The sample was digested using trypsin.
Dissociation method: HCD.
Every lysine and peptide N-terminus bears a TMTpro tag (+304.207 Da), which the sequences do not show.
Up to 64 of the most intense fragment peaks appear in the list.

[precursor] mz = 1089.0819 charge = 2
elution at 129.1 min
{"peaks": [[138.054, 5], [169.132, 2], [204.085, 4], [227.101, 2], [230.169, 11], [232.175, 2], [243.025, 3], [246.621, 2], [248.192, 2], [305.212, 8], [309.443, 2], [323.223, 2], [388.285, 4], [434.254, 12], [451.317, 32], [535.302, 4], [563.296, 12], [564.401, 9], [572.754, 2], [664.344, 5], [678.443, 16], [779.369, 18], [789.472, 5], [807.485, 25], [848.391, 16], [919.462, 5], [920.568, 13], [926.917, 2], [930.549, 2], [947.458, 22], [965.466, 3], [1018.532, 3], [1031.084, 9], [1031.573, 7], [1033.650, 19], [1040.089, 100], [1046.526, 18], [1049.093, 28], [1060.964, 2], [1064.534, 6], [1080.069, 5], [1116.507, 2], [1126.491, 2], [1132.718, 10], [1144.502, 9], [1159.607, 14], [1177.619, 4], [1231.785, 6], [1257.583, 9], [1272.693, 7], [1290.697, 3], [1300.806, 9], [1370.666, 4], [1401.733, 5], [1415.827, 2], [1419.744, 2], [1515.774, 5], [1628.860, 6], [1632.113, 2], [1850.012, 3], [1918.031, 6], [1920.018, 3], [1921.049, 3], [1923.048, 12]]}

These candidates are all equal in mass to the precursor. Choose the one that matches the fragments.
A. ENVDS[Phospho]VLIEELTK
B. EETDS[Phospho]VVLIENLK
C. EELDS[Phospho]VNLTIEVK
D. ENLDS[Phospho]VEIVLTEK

Choice B, EETDS[Phospho]VVLIENLK.

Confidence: 99%
Explained peaks: 305.212 [tag ion], 434.254 [b1], 451.317 [y1], 535.302 [a2], 563.296 [b2], 564.401 [y2], 664.344 [b3], 678.443 [y3], 779.369 [b4], 789.472 [y4-H2O], 807.485 [y4], 848.391 [b5-H3PO4], 920.568 [y5], 947.458 [b6-H3PO4], 1033.650 [y6], 1040.089 [parent-H3PO4 2+], 1046.526 [b7-H3PO4], 1080.069 [parent-H2O 2+], 1116.507 [a7], 1126.491 [b7-H2O], 1132.718 [y7], 1144.502 [b7], 1159.607 [b8-H3PO4], 1231.785 [y8], 1257.583 [b8], 1272.693 [b9-H3PO4], 1300.806 [y9-H3PO4], 1370.666 [b9], 1401.733 [b10-H3PO4], 1415.827 [y10-H3PO4], 1515.774 [b11-H3PO4], 1628.860 [b12-H3PO4]